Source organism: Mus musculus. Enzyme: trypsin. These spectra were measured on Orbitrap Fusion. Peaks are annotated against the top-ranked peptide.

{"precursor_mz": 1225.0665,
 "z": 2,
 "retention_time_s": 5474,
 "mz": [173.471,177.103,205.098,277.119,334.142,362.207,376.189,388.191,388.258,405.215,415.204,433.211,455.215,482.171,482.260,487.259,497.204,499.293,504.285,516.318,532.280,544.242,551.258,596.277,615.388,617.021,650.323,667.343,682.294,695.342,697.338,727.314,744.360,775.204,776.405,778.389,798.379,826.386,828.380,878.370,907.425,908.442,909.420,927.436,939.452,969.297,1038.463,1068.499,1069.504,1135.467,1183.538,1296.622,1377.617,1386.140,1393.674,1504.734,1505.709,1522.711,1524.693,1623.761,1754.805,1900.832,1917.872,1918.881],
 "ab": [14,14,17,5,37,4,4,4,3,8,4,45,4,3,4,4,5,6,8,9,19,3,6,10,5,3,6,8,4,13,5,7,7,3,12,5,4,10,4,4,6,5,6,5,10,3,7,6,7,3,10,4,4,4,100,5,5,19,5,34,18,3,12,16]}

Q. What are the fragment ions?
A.
388.26: y(3) +QLK
516.32: y(4) +Q
615.39: y(5) +V
776.41: y(6) +C(+58.01)
939.45: y(7) +Y
1068.50: y(8) +E
1183.54: y(9) +D
1296.62: y(10) +I
1393.67: y(11) +P
697.34: y(11) 2+
1522.71: y(12) +E
1623.76: y(13) +T
1754.81: y(14) +M
1917.87: y(15) +Y
205.10: b(2) +GF
334.14: b(3) +E
433.21: b(4) +V
532.28: b(5) +V
695.34: b(6) +Y
826.39: b(7) +M
927.44: b(8) +T
499.29: y(4)-NH3
1505.71: y(12)-NH3
1900.83: y(15)-NH3
415.20: b(4)-H2O
909.42: b(8)-H2O
1038.46: b(9)-H2O
177.10: a(2)
405.22: a(4)
504.29: a(5)
277.12: int. FE
362.21: int. VVY
376.19: int. FEV
455.22: int. EPID
1069.50: y(8) M+1
1918.88: y(15) M+1

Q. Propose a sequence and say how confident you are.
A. GFEVVYMTEPIDEYC(+58.01)VQQLK, probability 99%

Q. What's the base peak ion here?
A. m/z 1393.674 corresponds to y(11), i.e. the last 11 residues (PIDEYCVQQLK), charge 1+.

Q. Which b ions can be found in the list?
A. b2, b3, b4, b5, b6, b7 and b8.

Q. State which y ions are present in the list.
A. y3, y4, y5, y6, y7, y8, y9, y10, y11, y12, y13, y14 and y15.

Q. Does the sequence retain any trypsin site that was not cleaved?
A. The peptide contains none.